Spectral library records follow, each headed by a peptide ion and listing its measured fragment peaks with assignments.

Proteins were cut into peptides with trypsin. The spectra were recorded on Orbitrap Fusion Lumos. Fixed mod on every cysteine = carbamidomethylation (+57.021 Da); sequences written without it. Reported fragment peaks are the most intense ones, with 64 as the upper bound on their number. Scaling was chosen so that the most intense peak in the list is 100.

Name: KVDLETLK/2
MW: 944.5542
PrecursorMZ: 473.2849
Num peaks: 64
101.107 5 a1+
102.055 6 imm E
104.053 3
120.081 14
129.102 100 y1-H2O+
130.086 21 y1-NH3+
147.113 34 y1+
169.061 4
177.101 4
183.149 17
195.112 3
200.175 4 a2+
201.124 3 internal-DL-CO
210.160 3 b2-H2O+
211.144 5 b2-NH3+
213.087 3
226.155 5
228.171 4 b2+
229.118 6 internal-DL
240.133 5
244.165 28
260.197 14 y2+
297.119 4
315.203 11 a3+
326.170 10 b3-NH3+
336.138 4
343.198 4 b3+
344.180 4 internal-LET
358.159 6 internal-DLE
361.244 20 y3+
408.186 5
425.220 4
441.196 13
446.243 8
456.283 3 b4+
459.208 12 internal-DLET
490.287 8 y4+
505.240 15
522.265 15
540.262 6
554.281 8
558.271 4
568.296 4 b5-NH3+
585.325 5 b5+
603.374 21 y5+
650.333 5
651.333 11
658.375 3 a6+
668.361 5 b6-H2O+
669.348 4 b6-NH3+
686.370 10 b6+
700.385 5 y6-H2O+
718.397 76 y6+
731.333 3
771.467 3
779.371 3
781.454 3
799.456 9 b7+
817.465 67 y7+
827.451 6
877.435 4
928.534 31
945.563 47 parent+
974.480 8
Estimated confidence: 99%

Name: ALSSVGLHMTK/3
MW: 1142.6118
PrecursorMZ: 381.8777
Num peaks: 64
102.055 7
110.071 30 imm H
120.081 40
129.066 11
129.102 11 y1-H2O+
130.086 9 y1-NH3+
147.076 25 internal-SS-CO
147.113 14 y1+
157.061 4 internal-SS-H2O
157.133 100 a2+
159.113 31 internal-SV-CO
173.128 28 internal-LS-CO
175.071 20 internal-SS
175.119 7
185.128 17 b2+
187.107 6 internal-SV
193.108 5
201.123 5 internal-LS
209.103 3
230.149 3 y2-H2O+
233.166 3
241.112 3 internal-HM-CO
248.160 11 y2+
251.150 4 internal-LH
256.129 8
269.106 22 internal-HM
290.161 12
308.171 45 internal-GLH
310.148 4
331.161 3 internal-SSVG
361.222 7
363.217 3
364.218 3
370.154 4 internal-HMT
379.200 16 y3+
379.246 4
407.238 7 internal-VGLH
411.218 4
439.211 16 internal-GLHM
462.281 3
474.302 4
494.270 3
498.247 6 y4-H2O+
502.298 3
516.259 35 y4+
522.251 5
538.278 7
540.259 13
545.345 6
562.290 5
581.302 4
616.378 15
621.320 3
629.345 8 y5+
639.330 5
651.323 5
668.354 8 y6-H2O+
686.365 90 y6+
688.395 5
785.431 34 y7+
824.470 8
872.463 7 y8+
872.472 5
959.497 3 y9+
Estimated confidence: 99%

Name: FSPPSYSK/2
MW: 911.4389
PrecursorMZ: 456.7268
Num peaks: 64
101.071 1
117.102 3
120.081 37 imm F
126.055 1
129.102 5 y1-H2O+
130.086 2 y1-NH3+
136.075 2 imm Y
147.112 3 y1+
155.081 1
157.097 3 internal-SP-CO
159.091 2
162.091 10
167.081 2 internal-SP-H2O
167.118 1 internal-PP-CO
175.119 5
184.072 1
185.091 3 internal-SP
189.102 1
195.113 1 internal-PP
207.112 31 a2+
228.135 1
234.144 3 y2+
235.107 9 b2+
255.145 2
262.151 4
264.134 1
274.187 1
275.080 3
282.141 5 y5-H2O++
311.135 3
315.147 1
330.145 3 internal-PSY-H2O
330.671 1 y6-H2O++
348.156 2 internal-PSY
375.234 3
379.199 1 y3-H2O+
389.693 2
397.206 5 y3+
411.247 6
417.218 2
419.221 1
435.187 3 internal-PSYS
445.206 3 internal-PPSY
466.230 2 y4-H2O+
472.257 2
484.239 7 y4+
489.277 13
514.227 2
524.331 6
532.240 3 internal-PPSYS
550.249 11
563.281 4 y5-H2O+
581.292 51 y5+
602.357 3
637.412 2
659.377 1
660.331 5 y6-H2O+
678.344 100 y6+
694.435 5
765.380 6 y7+
775.355 1
782.369 1
795.407 6
813.416 9
Estimated confidence: 99%

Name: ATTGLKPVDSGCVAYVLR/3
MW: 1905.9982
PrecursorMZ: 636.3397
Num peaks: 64
100.076 4
127.086 2
129.102 19
133.043 12 imm C(cam)
136.076 3 imm Y
145.097 9 a2+
155.081 2 b2-H2O+
169.133 2
173.092 8 b2+
175.119 10 y1+
207.113 2 internal-AY-CO
218.060 2 internal-GC
232.111 5
235.107 3 internal-AY
242.185 2 internal-LK
256.129 5 b3-H2O+
271.176 6 y2-NH3+
288.202 6 y2+
312.152 7
331.164 2 b4+
334.175 4 internal-VAY
370.244 2 y3-NH3+
387.271 14 y3+
416.251 3 a5+
426.233 4 b5-H2O+
440.248 2 internal-KPVD
444.244 5 b5+
473.236 2
550.334 45 y4+
572.342 2 b6+
584.302 4
616.237 2 internal-PVDSGC
621.371 100 y5+
711.404 3
720.439 43 y6+
732.379 4
744.329 3
768.461 4 b8+
837.446 3
854.467 3
855.457 3
872.475 2
880.469 14 y7+
883.487 9 b9+
924.475 3
934.498 2
937.490 10 y8+
970.515 3 b10+
973.511 2
991.520 3
1008.544 6
1009.528 3 b11-H2O+
1015.486 2
1024.521 9 y9+
1026.553 3
1027.541 11 b11+
1060.538 4
1078.552 2
1096.558 16
1139.548 6 y10+
1187.572 8 b12+
1238.616 2 y11+
1335.671 28 y12+
1734.917 7 y16+
Estimated confidence: 99%